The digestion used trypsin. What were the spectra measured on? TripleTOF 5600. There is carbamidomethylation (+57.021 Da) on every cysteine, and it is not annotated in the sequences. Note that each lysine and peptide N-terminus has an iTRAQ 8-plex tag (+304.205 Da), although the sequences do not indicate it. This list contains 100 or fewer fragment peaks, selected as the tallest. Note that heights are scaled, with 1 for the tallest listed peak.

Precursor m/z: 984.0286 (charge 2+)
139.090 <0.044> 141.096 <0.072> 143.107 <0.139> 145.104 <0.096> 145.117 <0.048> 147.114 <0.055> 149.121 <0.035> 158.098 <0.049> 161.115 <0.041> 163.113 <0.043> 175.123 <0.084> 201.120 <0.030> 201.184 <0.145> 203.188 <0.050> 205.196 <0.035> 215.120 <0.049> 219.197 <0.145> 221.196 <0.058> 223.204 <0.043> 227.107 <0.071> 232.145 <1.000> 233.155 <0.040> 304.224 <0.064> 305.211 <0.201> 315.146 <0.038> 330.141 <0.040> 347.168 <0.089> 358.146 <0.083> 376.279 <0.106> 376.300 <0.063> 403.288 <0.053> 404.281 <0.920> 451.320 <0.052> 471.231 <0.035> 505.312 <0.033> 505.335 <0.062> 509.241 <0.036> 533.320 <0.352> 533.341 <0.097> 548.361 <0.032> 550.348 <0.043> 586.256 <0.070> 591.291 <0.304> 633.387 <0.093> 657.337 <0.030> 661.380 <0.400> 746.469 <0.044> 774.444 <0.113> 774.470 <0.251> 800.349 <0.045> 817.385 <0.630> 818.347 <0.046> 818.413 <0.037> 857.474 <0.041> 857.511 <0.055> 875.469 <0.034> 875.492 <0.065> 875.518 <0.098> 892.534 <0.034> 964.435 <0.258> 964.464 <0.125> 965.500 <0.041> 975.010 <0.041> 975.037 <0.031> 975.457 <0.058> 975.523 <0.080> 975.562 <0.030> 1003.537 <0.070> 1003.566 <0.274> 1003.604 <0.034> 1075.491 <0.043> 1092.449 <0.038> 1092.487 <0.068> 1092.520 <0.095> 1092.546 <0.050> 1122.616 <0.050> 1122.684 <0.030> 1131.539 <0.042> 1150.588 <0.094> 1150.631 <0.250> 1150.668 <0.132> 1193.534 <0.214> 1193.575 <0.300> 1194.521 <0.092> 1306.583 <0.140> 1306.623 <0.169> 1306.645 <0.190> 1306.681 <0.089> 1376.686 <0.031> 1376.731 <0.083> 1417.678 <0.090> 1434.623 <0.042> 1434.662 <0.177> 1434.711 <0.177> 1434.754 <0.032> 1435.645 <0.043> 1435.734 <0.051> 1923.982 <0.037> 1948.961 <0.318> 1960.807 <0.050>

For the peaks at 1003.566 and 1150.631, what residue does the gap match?
The residue mass of phenylalanine (F) is 147.068, which matches the gap of 147.065.

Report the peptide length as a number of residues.
14 amino acid residues.

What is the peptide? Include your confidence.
{"VEQLTQFPEMLDGR": "firm, 99%"}

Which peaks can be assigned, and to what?
232.145 = y2, 404.281 = b1, 817.385 = y7, 661.380 = b3, 533.320 = b2, 591.291 = y5, 1193.575 = y10, 1003.566 = b6, 774.470 = b4, 1150.631 = b7, 305.211 = cleaved tag, 1306.645 = y11, 1434.711 = y12, 964.464 = y8, 376.279 = a1, 875.518 = b5, 1092.520 = y9, 633.387 = a3, 1417.678 = y12-NH3, 347.168 = y3, 1376.731 = b9, 358.146 = internal-PEM, 586.256 = internal-PEMLD, 505.335 = a2, 857.511 = b5-H2O, 800.349 = y7-NH3, 746.469 = a4, 1075.491 = y9-NH3, 975.010 = precursor-H2O(2+), 330.141 = y3-NH3, 471.231 = internal-PEML

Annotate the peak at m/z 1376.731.
Ion: b9. m/z: 1376.731. Corresponds to the first 9 residues (VEQLTQFPE), charge 1+.

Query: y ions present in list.
y2, y3, y5, y7, y8, y9, y10, y11 and y12.